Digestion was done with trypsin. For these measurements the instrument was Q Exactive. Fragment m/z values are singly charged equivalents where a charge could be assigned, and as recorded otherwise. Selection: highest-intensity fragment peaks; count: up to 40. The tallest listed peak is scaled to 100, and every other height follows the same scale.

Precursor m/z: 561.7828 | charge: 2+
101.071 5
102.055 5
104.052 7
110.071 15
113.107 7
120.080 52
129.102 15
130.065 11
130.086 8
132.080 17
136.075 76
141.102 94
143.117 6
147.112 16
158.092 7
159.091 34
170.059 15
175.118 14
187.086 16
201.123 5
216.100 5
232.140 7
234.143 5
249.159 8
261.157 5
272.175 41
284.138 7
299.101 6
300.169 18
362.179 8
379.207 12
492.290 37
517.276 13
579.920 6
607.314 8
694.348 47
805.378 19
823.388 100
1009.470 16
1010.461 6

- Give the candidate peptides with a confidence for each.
  IWESDIFGR - firm, 99%

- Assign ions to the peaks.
  102.06 = Imm-E | 120.08 = Imm-F | 158.09 = y1-17 | 159.09 = Imm-W | 175.12 = y1 | 232.14 = y2 | 261.16 = int IF | 272.18 = a2 | 300.17 = b2 | 362.18 = y3-17 | 379.21 = y3 | 492.29 = y4 | 607.31 = y5 | 694.35 = y6 | 805.38 = y7-18 | 823.39 = y7 | 1009.47 = y8

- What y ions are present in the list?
  y1, y2, y3, y4, y5, y6, y7 and y8.

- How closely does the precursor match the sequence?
  Theory gives m/z 561.7826; the error is then +0.4 ppm.